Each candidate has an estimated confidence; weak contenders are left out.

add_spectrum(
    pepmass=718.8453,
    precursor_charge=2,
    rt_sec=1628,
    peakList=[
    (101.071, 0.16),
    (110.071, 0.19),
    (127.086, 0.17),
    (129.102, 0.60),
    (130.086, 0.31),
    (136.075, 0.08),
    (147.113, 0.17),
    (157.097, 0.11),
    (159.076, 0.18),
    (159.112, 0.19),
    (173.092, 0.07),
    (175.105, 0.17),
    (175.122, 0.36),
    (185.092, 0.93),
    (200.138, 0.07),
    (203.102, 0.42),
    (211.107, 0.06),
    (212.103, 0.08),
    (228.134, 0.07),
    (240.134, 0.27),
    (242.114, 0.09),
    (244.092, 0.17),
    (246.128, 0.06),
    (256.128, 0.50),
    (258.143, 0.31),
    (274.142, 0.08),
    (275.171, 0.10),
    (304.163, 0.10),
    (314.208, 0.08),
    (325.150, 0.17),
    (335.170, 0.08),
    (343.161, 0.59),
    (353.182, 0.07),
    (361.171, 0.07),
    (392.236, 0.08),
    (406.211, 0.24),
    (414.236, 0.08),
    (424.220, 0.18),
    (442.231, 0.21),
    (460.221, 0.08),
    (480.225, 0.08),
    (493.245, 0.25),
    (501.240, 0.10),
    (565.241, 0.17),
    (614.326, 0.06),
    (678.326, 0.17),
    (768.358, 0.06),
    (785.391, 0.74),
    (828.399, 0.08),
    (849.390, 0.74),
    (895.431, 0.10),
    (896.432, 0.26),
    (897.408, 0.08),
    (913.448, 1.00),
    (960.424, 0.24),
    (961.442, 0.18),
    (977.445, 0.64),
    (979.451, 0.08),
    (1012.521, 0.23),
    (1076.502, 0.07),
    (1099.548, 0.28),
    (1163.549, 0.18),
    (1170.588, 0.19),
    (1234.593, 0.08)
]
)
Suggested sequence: TTASVQGNLNM(+15.99)ER - firm
Molecular formula: C56H97N19O23S
Mass error: +2.4 ppm
Share of listed intensity explained: 68%
Cleavages seen: 9 of 12
From protein: VWFD domain-containing protein (DPMN_085264, A0A9D3YFR2)
Protein's organism: Dreissena polymorpha
Peaks accounted for:
mz,ion
101.071,Imm-Q
159.076,internal-AS
173.092,internal-TA
175.105,a2
175.122,y1
185.092,b2-H2O
200.138,internal-VQ-CO
203.102,b2
228.134,internal-VQ
240.134,internal-ASV-H2O
256.128,b3-H2O
258.143,internal-ASV
274.142,b3
304.163,y2
343.161,b4-H2O
361.171,b4
442.231,b5-H2O
480.225,y8-H2O²⁺
501.240,y4-CH4SO
565.241,y4
614.326,y5-CH4SO
678.326,y5
785.391,y7-CH4SO
849.390,y7
913.448,y8-CH4SO
960.424,y8-NH3
977.445,y8
1012.521,y9-CH4SO
1076.502,y9
1099.548,y10-CH4SO
1163.549,y10
1170.588,y11-CH4SO
1234.593,y11

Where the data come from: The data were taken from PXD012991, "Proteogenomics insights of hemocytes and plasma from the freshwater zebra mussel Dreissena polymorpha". Source species: Dreissena polymorpha. Proteogenomic study of zebra mussel hemolymph combining RNA-seq-derived protein databases with shotgun proteomics to discover immune proteins in hemocytes and plasma. Four hemolymph-derived protein samples were analysed. For digestion, trypsin was used. Instrument used: Q Exactive.